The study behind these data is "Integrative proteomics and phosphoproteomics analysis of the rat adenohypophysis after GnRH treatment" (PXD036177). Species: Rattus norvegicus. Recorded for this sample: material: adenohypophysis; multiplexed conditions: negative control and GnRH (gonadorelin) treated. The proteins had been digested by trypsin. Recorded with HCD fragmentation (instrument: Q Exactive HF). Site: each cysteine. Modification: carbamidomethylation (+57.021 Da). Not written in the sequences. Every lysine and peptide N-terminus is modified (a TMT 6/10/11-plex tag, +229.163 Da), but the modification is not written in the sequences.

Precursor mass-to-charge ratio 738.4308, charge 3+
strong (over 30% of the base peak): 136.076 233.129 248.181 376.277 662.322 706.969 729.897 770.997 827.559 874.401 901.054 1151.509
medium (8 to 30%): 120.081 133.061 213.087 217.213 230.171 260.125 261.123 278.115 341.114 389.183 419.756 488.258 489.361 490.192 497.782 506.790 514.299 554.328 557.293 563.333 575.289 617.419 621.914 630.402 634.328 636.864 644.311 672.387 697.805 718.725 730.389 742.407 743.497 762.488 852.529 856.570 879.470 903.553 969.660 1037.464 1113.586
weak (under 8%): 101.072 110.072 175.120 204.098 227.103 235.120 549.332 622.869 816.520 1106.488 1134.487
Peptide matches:
1) LSSLIILMPHHVEPLER: 90%
Mods: only the fixed ones
Molecular formula: C98[13C]4H170N25[15N]O26S
Explained intensity: 12%
Bond coverage: 9 of 16
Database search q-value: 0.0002
Measured neutral mass: 2212.271 Da
Peak identities:
175.120 y1+
514.299 y4+
742.407 y6+
879.470 y7+
1113.586 y9+
557.293 y9++
630.402 b4+
743.497 b5+
856.570 b6+
969.660 b7+
110.072 immonium H
230.171 intact tag